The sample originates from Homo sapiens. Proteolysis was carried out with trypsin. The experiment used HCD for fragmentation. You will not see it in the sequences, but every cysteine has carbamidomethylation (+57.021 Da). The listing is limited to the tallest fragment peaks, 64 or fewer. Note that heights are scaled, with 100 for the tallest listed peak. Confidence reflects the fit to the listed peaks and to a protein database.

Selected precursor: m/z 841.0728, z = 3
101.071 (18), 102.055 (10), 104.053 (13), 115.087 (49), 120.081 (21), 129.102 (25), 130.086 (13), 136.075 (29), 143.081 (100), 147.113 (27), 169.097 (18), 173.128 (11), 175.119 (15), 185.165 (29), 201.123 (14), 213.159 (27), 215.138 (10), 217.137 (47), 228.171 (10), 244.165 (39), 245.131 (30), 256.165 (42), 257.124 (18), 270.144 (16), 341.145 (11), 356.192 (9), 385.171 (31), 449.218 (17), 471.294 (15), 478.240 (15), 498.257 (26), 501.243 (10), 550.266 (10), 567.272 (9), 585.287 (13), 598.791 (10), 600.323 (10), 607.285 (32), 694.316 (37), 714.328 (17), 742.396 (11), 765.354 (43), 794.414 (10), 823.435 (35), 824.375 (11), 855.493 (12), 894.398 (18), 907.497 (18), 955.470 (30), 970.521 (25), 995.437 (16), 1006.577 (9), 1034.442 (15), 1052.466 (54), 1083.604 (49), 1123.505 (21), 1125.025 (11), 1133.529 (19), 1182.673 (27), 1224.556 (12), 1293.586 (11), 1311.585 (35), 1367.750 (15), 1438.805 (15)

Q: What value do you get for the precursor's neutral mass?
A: M = (m/z − 1.00728) × 3 = 2520.197 Da.

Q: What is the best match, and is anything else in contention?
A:
1. [Carbamyl]-VIPATDLSEQISTAGTEASGTGNMK - 99%

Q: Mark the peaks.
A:
- y1, 147.113
- y4, 449.218
- y5, 550.266
- y6, 607.285
- y7, 694.316
- y8, 765.354
- y9, 894.398
- y10, 995.437
- y11, 1052.466
- y12, 1123.505
- y13, 1224.556
- y14, 1311.585
- y23(2+), 1133.529
- b1, 143.081
- b2, 256.165
- y1-H2O, 129.102
- y1-NH3, 130.086
- y23-NH3(2+), 1125.025
- a1, 115.087
- a2, 228.171
- PA internal, 169.097
- LS-CO internal, 173.128
- LS internal, 201.123
- PAT internal, 270.144
- PATD internal, 385.171
- PATDL internal, 498.257
- PATDLS internal, 585.287
- imm(Q), 101.071
- imm(E), 102.055
- imm(M), 104.053

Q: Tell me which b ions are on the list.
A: b1 and b2.

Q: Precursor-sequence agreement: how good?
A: The deviation from the calculated m/z of 841.0744 is -1.9 ppm.

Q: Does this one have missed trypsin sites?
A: It has none.

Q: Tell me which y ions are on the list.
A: y1, y4, y5, y6, y7, y8, y9, y10, y11, y12, y13, y14 and y23.